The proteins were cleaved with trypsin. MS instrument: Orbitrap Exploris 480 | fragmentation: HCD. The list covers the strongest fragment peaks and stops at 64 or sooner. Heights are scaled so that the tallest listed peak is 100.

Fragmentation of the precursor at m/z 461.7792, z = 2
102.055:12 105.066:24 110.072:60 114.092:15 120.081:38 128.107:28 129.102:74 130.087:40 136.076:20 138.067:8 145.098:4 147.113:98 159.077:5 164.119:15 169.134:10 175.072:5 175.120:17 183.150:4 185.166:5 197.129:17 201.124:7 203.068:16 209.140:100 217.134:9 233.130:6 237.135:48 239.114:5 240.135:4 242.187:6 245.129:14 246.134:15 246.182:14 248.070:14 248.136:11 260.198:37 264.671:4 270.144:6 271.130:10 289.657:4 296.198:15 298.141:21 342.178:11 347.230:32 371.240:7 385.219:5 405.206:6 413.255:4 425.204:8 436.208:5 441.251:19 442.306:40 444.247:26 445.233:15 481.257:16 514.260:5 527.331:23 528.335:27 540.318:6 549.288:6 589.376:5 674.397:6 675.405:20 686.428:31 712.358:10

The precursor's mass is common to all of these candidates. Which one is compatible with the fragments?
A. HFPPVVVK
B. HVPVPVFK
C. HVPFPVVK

Answer: C

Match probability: 99%
Matched peaks:
Imm-H	110.072
Imm-F	120.081
y1-H2O	129.102
y1-NH3	130.087
y1	147.113
int VP-CO	169.134
int VP	197.129
a2	209.140
int PF-CO	217.134
b2	237.135
int PF	245.129
y2	246.182
b5(2+)	289.657
int PVV	296.198
int VPFP	441.251
y4	442.306
b4	481.257
int PFPVV	540.318
y5	589.376
y6	686.428